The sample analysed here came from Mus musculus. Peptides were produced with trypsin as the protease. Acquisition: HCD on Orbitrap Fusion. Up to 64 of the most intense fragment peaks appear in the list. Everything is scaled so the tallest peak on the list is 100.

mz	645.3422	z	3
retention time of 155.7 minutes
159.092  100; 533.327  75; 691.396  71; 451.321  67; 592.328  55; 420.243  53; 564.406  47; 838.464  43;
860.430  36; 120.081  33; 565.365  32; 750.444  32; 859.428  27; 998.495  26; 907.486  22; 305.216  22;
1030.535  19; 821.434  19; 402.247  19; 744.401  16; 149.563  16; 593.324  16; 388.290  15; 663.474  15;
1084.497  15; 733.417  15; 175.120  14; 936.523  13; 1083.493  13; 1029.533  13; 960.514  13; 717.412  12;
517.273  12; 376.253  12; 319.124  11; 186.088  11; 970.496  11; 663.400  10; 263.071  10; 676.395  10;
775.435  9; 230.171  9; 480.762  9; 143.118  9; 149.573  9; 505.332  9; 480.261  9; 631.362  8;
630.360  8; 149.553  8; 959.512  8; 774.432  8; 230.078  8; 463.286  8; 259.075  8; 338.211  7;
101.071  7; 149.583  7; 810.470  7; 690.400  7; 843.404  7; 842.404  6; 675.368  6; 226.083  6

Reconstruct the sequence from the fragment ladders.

The precursor sits at m/z 645.3422 with charge 3+, so the neutral mass is 1933.005 Da.

The y series is read from the C-terminus and starts from water plus a proton (19.018):
y1 451.321: +432.303 = K(+304.21)
y2 565.365: +114.044 = N
y4 750.444: +185.079 = possibly A + N, or G + Q (order not shown)
y5 936.523: +186.079 = W
From the end of the y ladder to the whole peptide (MH+): 997.49 = a gap that this step does not resolve

The b ladder begins at 1.007 (a proton) and is read from the N-terminus:
b1 376.253: +375.246 = A with the terminal +304.21
b2 463.286: +87.033 = S
b3 592.328: +129.042 = E
b4 691.396: +99.068 = V
b5 838.464: +147.068 = F
b6 998.495: +160.031 = C(+57.02)

Partial sequence: [TMTpro]-ASEVFC[Carbamidomethyl]W<gap 185.079>NK[TMTpro].

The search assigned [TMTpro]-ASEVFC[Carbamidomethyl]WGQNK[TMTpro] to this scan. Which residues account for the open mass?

GQ accounts for the 185.079 gap (calc. 185.080).
Whole peptide: calculated 1933.001 Da, measured 1933.005.

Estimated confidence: 99%
Peak labels: y1 (451.321), y2 (565.365), y4 (750.444), y5 (936.523), b1 (376.253), b2 (463.286), b3 (592.328), b4 (691.396), b5 (838.464), b6 (998.495), y3-NH3 (676.395), y4-NH3 (733.417), a4 (663.400), a5 (810.470), a6 (970.496), GQ internal (186.088), imm Q (101.071), imm F (120.081), imm W (159.092), intact tag (305.216)